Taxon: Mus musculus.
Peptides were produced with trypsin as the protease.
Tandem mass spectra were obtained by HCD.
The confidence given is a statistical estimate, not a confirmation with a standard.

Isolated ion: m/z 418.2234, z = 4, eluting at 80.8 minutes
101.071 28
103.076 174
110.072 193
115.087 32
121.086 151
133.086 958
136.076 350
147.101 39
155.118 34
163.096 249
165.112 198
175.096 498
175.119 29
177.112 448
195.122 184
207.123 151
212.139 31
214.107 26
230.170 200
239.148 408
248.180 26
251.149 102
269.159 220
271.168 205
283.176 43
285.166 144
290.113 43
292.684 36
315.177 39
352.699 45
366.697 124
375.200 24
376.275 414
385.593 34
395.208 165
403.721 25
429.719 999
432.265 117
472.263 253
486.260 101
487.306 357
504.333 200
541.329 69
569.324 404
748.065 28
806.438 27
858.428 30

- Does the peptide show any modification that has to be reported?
  Yes. To report: a TMT 6/10/11-plex tag on the N-terminus, phosphorylation on S6 and a TMT 6/10/11-plex tag on K10.

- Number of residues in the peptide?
  Length: 10 residues.

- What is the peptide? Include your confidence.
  {"[TMT6plex]-TTHYGS[Phospho]LPQK[TMT6plex]": "secure"}

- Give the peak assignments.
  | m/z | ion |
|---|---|
| 376.275 | y1 +K[TMT6plex] |
| 504.333 | y2 +Q |
| 432.265 | b2 +[TMT6plex]-TT |
| 569.324 | b3 +H |
| 285.166 | b3^2 |
| 366.697 | b4^2 +Y |
| 395.208 | b5^2 +G |
| 487.306 | y2-17 |
| 292.684 | y3-17^2 |
| 858.428 | b6-98 |
| 429.719 | b6-98^2 |
| 486.260 | b7-98^2 |
| 541.329 | a3 |
| 101.071 | imm Q |
| 110.072 | imm H |
| 136.076 | imm Y |
| 230.170 | whole tag |

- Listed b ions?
  b2, b3, b4 and b5.

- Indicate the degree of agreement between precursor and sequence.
  Computed m/z 418.2233, giving +0.2 ppm error.

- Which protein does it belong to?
  Myelin basic protein (Mbp, P04370), residues 196 to 205.